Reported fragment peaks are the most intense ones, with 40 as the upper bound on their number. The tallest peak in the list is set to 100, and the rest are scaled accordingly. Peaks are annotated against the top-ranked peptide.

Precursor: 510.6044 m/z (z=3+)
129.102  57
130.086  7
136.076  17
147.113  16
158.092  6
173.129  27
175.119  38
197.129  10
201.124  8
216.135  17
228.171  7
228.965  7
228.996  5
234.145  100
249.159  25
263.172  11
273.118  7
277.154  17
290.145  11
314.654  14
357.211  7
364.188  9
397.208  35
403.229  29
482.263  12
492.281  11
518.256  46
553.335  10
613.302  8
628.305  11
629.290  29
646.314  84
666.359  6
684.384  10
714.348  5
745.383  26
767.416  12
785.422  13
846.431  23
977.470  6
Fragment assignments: {"y5": 646.314, "y4": 518.256, "y1": 175.119, "y3": 403.229, "y5-NH3": 629.290, "internal TV-CO": 173.129, "y6": 745.383, "y7": 846.431, "y5-H2O(2+)": 314.654, "b7": 785.422, "b7-H2O": 767.416, "y5-H2O": 628.305, "y2": 290.145, "internal PV": 197.129, "b5": 553.335, "y6-H2O(2+)": 364.188, "internal TV": 201.124, "y2-NH3": 273.118, "b2": 228.171, "b3": 357.211, "b6-H2O": 666.359, "y8": 977.470, "y1-NH3": 158.092}
Proposed sequence: VKEPVMTVQDLDR
Reliability: 0.98
Modifications: none; Mass error: -0.4 ppm; Matched intensity: 55%; Order not shown by the fragments: V1-K2, P4-V5

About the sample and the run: Sample details: organism: Metallosphaera javensis and Candidatus Micrarchaeota ARM-1; material: whole cells; treatment: co-culture with symbiont ARM-1. The digesting enzyme was trypsin. Measured on Orbitrap Exploris 480 (HCD).